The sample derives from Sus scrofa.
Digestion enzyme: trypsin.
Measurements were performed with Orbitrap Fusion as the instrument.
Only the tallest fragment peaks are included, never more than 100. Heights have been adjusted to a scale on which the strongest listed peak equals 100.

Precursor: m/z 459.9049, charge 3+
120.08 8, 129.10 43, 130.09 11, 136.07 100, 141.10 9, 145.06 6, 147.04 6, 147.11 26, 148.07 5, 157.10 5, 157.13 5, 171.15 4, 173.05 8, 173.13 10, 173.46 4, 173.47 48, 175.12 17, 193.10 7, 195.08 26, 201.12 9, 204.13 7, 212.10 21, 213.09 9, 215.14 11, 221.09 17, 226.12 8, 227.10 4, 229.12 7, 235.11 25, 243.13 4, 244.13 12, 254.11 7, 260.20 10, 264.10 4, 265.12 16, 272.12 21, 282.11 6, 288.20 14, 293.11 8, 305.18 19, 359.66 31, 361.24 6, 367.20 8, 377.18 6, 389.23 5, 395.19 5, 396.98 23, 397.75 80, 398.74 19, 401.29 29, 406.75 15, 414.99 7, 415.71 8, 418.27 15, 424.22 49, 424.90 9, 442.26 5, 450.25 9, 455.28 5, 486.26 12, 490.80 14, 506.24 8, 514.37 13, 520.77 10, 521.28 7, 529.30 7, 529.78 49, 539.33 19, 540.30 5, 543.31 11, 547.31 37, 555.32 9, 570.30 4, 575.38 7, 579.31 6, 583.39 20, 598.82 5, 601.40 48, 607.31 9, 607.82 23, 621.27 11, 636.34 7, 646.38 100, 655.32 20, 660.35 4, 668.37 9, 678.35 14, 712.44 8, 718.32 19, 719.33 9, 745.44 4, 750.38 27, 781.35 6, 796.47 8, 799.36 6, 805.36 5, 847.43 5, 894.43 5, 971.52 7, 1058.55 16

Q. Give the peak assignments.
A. 129.10 -> y1-H2O; 130.09 -> y1-NH3; 136.07 -> imm(Y); 147.11 -> y1; 193.10 -> a2; 221.09 -> b2; 226.12 -> int GVS-H2O; 244.13 -> int GVS; 260.20 -> y2; 361.24 -> y3; 486.26 -> y9++; 520.77 -> y10-H2O++; 529.78 -> y10++; 570.30 -> y11-H2O++; 575.38 -> y5; 579.31 -> y11++; 598.82 -> y12-H2O++; 607.82 -> y12++; 712.44 -> y6; 971.52 -> y9; 1058.55 -> y10

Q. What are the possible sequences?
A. {"YGVSGSDHTLTIK": 0.99}
Probable co-eluting peptide: DGVVEITGK [z=2] - 173.05 -> b2; 204.13 -> y2; 272.12 -> b3; 305.18 -> y3; 418.27 -> y4; 547.31 -> y5; 646.38 -> y6; 745.44 -> y7